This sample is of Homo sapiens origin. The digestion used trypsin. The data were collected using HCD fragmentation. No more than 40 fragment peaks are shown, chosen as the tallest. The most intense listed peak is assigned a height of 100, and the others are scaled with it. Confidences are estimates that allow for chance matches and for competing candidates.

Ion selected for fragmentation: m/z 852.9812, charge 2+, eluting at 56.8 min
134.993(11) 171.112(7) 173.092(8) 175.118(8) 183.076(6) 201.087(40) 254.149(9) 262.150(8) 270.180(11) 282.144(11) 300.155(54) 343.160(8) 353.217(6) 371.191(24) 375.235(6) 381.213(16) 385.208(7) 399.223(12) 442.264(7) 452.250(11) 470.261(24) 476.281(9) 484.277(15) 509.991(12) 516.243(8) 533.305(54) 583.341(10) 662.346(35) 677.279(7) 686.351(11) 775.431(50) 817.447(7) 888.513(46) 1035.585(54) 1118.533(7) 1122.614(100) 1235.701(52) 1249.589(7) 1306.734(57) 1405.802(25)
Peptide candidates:
* EAVVALSFLIEGTISR: confident, 99%
Modified residues: none
Intensity explained: 85%
Cleavages seen: 14 of 15
From protein: TBCC domain-containing protein 1 (TBCCD1, Q9NVR7)
Residues: 207-222
Residues the ladder does not order: E1-A2
Marked peaks:
| m/z | ion |
|---|---|
| 1122.614 | y10+ |
| 1306.734 | y12+ |
| 533.305 | y5+ |
| 300.155 | b3+ |
| 1035.585 | y9+ |
| 1235.701 | y11+ |
| 775.431 | y7+ |
| 888.513 | y8+ |
| 201.087 | b2+ |
| 662.346 | y6+ |
| 1405.802 | y13+ |
| 470.261 | b5+ |
| 381.213 | b4-H2O+ |
| 399.223 | b4+ |
| 452.250 | b5-H2O+ |
| 270.180 | internal AVV |
| 282.144 | b3-H2O+ |
| 583.341 | b6+ |
| 476.281 | y4+ |
| 173.092 | a2+ |
| 262.150 | y2+ |
| 175.118 | y1+ |
| 442.264 | a5+ |
| 817.447 | b8+ |
| 171.112 | internal AV |
| 183.076 | b2-H2O+ |
| 375.235 | y3+ |